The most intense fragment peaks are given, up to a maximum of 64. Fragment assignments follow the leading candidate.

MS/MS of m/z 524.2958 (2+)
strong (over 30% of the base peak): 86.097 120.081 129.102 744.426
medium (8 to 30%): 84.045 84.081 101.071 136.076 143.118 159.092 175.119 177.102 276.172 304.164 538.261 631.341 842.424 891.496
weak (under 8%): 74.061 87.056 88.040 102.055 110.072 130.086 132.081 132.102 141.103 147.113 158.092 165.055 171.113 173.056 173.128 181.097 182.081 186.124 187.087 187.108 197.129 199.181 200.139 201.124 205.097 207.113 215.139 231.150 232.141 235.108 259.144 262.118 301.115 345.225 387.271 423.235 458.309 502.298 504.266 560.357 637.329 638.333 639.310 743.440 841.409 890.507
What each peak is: none made
Rank 1: unknown

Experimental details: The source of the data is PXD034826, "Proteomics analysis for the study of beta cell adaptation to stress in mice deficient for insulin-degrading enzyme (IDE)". Sample origin: Mus musculus. Sample conditions: strain: NOD; material: pancreatic islets. The digesting enzyme was trypsin. The instrument was timsTOF. Note that fragments of known charge are reported as if singly charged.